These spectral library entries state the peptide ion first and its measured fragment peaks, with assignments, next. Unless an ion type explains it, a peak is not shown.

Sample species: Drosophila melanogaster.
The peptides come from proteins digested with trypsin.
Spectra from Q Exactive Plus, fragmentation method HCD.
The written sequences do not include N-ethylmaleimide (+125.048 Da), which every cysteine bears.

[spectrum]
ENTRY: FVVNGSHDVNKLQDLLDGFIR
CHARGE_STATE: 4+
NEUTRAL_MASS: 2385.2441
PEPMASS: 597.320
[171.149, 34] [VV-CO internal]
[175.119, 59] [y1]
[199.144, 21] [VV internal]
[201.123, 19] [DL-CO internal]
[214.119, 40] [VN internal]
[219.149, 999] [a2]
[229.118, 16] [DL internal]
[242.150, 22] [LQ internal]
[244.093, 17] [QD internal]
[247.144, 292] [b2]
[271.140, 17] [VNG internal]
[288.203, 27] [y2]
[357.177, 28] [LQD internal]
[435.272, 18] [y3]
[492.293, 270] [y4]
[529.787, 22] [y9-H2O^2+]
[594.988, 52] [y15^3+]
[607.320, 317] [y5]
[623.999, 27] [y16^3+]
[643.006, 86] [y17^3+]
[659.379, 16] [y11^2+]
[681.020, 244] [y18^3+]
[714.043, 930] [y19^3+]
[716.401, 37] [y12^2+]
[720.404, 272] [y6]
[747.066, 204] [y20^3+]
[765.936, 35] [y13^2+]
[777.388, 21] [b14^2+]
[823.449, 78] [y14^2+]
[833.489, 147] [y7]
[891.978, 74] [y15^2+]
[935.500, 21] [y16^2+]
[948.515, 225] [y8]
[964.005, 69] [y17^2+]
[1021.028, 49] [y18^2+]
[1059.550, 36] [y9-NH3]
[1076.574, 186] [y9]
[1189.658, 48] [y10]
Probability correct: 0.99

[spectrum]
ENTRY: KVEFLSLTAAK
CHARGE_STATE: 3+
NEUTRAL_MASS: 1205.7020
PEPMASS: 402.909
[84.045, 33] [Imm-E-H2O]
[84.081, 328] [Imm-K-NH3]
[86.097, 999] [Imm-L/I]
[101.108, 18] [a1]
[102.055, 33] [Imm-E]
[120.081, 527] [Imm-F]
[129.103, 199] [y1-H2O]
[130.086, 60] [y1-NH3]
[145.097, 20] [y3^2+]
[147.113, 168] [y1]
[173.092, 41] [TA internal]
[187.107, 20] [y4-NH3^2+]
[187.144, 22] [LT-CO internal]
[195.621, 31] [y4^2+]
[197.128, 23] [LT-H2O internal]
[200.140, 50] [y2-H2O]
[201.124, 110] [y2-NH3]
[211.144, 57] [b2-NH3]
[215.139, 24] [LT internal]
[218.150, 155] [y2]
[229.119, 51] [VE internal]
[233.165, 24] [FL-CO internal]
[244.129, 21] [b4-NH3^2+]
[261.160, 34] [FL internal]
[277.119, 22] [EF internal]
[286.674, 48] [y6-H2O^2+]
[289.187, 141] [y3]
[339.203, 19] [b3-H2O]
[357.213, 61] [b3]
[376.186, 26] [VEF internal]
[390.204, 19] [EFL internal]
[390.235, 368] [y4]
[476.288, 44] [a4]
[485.310, 23] [y5-H2O]
[486.272, 22] [b4-H2O]
[503.319, 128] [y5]
[504.283, 276] [b4]
[572.340, 65] [y6-H2O]
[589.375, 21] [a5]
[590.351, 270] [y6]
[617.368, 80] [b5]
[676.407, 18] [a6]
[686.388, 45] [b6-H2O]
[704.397, 61] [b6]
Probability correct: 0.99

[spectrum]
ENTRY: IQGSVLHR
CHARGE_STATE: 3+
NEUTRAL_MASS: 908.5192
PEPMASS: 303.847
[72.082, 195] [Imm-V]
[84.045, 66] [Imm-Q-NH3]
[86.097, 999] [Imm-L/I]
[101.072, 43] [Imm-Q]
[110.072, 43] [Imm-H]
[112.087, 16] [Imm-R-NH3]
[117.066, 16] [GS-CO internal]
[145.061, 15] [GS internal]
[156.593, 20] [y2^2+]
[158.093, 13] [y1-NH3]
[159.113, 30] [SV-CO internal]
[175.119, 156] [y1]
[186.088, 15] [QG internal]
[187.108, 13] [SV internal]
[213.135, 37] [y3^2+]
[225.124, 23] [b2-NH3]
[226.119, 34] [GSV-H2O internal]
[242.150, 23] [b2]
[244.129, 13] [GSV internal]
[262.669, 48] [y4^2+]
[306.185, 27] [y5^2+]
[312.178, 176] [y2]
[325.691, 22] [y6-H2O^2+]
[334.696, 80] [y6^2+]
[389.720, 175] [y7-H2O^2+]
[390.211, 182] [y7-NH3^2+]
[425.262, 189] [y3]
[524.331, 37] [y4]
[611.363, 27] [y5]
[668.384, 19] [y6]
Probability correct: 0.99

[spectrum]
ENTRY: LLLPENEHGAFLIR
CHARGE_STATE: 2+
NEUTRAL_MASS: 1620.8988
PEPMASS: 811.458
[120.080, 46] [Imm-F]
[175.118, 75] [y1]
[183.148, 17] [LP-CO internal]
[199.106, 15] [PE-CO internal]
[199.181, 155] [a2]
[211.143, 13] [LP internal]
[227.103, 22] [PE internal]
[227.176, 422] [b2]
[288.203, 19] [y2]
[340.260, 35] [b3]
[341.146, 21] [PEN internal]
[401.287, 17] [y3]
[470.188, 29] [PENE internal]
[528.783, 34] [y9^2+]
[548.355, 18] [y4]
[593.304, 33] [y10^2+]
[607.248, 18] [PENEH internal]
[619.392, 12] [y5]
[632.826, 24] [y11-H2O^2+]
[633.321, 39] [y11-NH3^2+]
[641.831, 999] [y11^2+]
[676.415, 67] [y6]
[689.370, 16] [y12-H2O^2+]
[689.865, 32] [y12-NH3^2+]
[698.373, 301] [y12^2+]
[754.919, 23] [y13^2+]
[813.474, 73] [y7]
[942.519, 21] [y8]
[946.501, 13] [b8]
[1056.561, 40] [y9]
[1185.604, 24] [y10]
[1282.656, 400] [y11]
[1395.740, 37] [y12]
Probability correct: 0.99

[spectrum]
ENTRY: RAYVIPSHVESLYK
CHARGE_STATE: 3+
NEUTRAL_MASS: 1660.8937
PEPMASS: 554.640
[129.102, 494] [y1-H2O]
[130.087, 360] [y1-NH3]
[136.076, 531] [Imm-Y]
[147.113, 553] [y1]
[157.097, 51] [PS-CO internal]
[173.129, 90] [SL-CO internal]
[185.093, 61] [PS internal]
[201.124, 125] [SL internal]
[229.118, 45] [VE internal]
[263.139, 59] [YV internal]
[292.165, 56] [y2-H2O]
[310.176, 267] [y2]
[391.209, 113] [b3]
[421.219, 49] [PSHV internal]
[438.235, 424] [y7^2+]
[453.752, 199] [b8-H2O^2+]
[462.282, 108] [a4]
[462.756, 407] [b8^2+]
[473.248, 39] [b4-NH3]
[481.752, 61] [y8^2+]
[490.278, 886] [b4]
[510.294, 114] [y4]
[512.291, 197] [b9^2+]
[521.272, 56] [y9-H2O^2+]
[530.277, 496] [y9^2+]
[548.635, 345] [prec-H2O^3+]
[575.366, 235] [a5]
[576.812, 274] [b10^2+]
[603.362, 999] [b5]
[611.323, 573] [b11-H2O^2+]
[620.328, 419] [b11^2+]
[639.336, 277] [y5]
[667.865, 320] [b12-H2O^2+]
[676.870, 120] [b12^2+]
[738.404, 480] [y6]
[758.404, 49] [b13^2+]
[758.904, 58] [b13^2+ isotope]
[759.455, 76] [a7]
[769.436, 149] [b7-H2O]
[787.447, 399] [b7]
[875.462, 158] [y7]
[962.495, 143] [y8]
[1041.533, 40] [y9-H2O]
[1059.547, 382] [y9]
Probability correct: 0.99

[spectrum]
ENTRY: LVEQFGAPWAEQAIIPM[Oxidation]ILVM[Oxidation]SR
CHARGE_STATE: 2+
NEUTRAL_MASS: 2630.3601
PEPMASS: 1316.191
[185.128, 22] [AI internal]
[185.165, 20] [a2]
[213.160, 21] [b2]
[258.109, 38] [EQ internal]
[262.151, 40] [y2]
[276.135, 24] [QF internal]
[284.139, 24] [PW internal]
[342.202, 20] [b3]
[355.177, 25] [APW internal]
[357.177, 31] [VEQ internal]
[387.166, 45] [WAE internal]
[405.177, 22] [EQF internal]
[409.187, 80] [y3]
[470.261, 52] [b4]
[484.219, 53] [PWAE internal]
[504.245, 19] [VEQF internal]
[508.255, 69] [y4]
[515.225, 39] [WAEQ internal]
[589.336, 29] [a5]
[599.319, 62] [b5-H2O]
[612.278, 71] [PWAEQ internal]
[617.329, 64] [b5]
[621.339, 91] [y5]
[674.352, 27] [b6]
[683.314, 77] [PWAEQA internal]
[717.393, 51] [y6-NH3]
[727.378, 48] [b7-H2O]
[728.364, 49] [b7-NH3]
[734.423, 28] [y6]
[745.388, 209] [b7]
[911.999, 24] [y16-CH4SO^2+]
[914.513, 373] [y8-CH4SO]
[943.998, 101] [y16^2+]
[978.512, 999] [y8]
[1027.598, 116] [y9-CH4SO]
[1028.517, 44] [b9]
[1081.553, 21] [y19^2+]
[1091.596, 291] [y9]
[1099.560, 53] [b10]
[1140.683, 51] [y10-CH4SO]
[1204.680, 98] [y10]
[1211.721, 35] [y11-CH4SO]
[1228.601, 42] [b11]
[1275.718, 87] [y11]
[1356.658, 31] [b12]
[1403.778, 91] [y12]
[1427.697, 57] [b13]
[1468.825, 42] [y13-CH4SO]
[1523.761, 27] [b14-NH3]
[1532.821, 120] [y13]
[1539.858, 34] [y14-CH4SO]
[1540.772, 76] [b14]
[1603.860, 88] [y14]
[1636.848, 25] [b15-NH3]
[1653.866, 89] [b15]
[1789.942, 28] [y15]
[1822.992, 226] [y16-CH4SO]
[1886.989, 464] [y16]
[1951.051, 33] [y18-CH4SO]
[1958.038, 20] [y17]
[2015.052, 66] [y18]
Probability correct: 0.99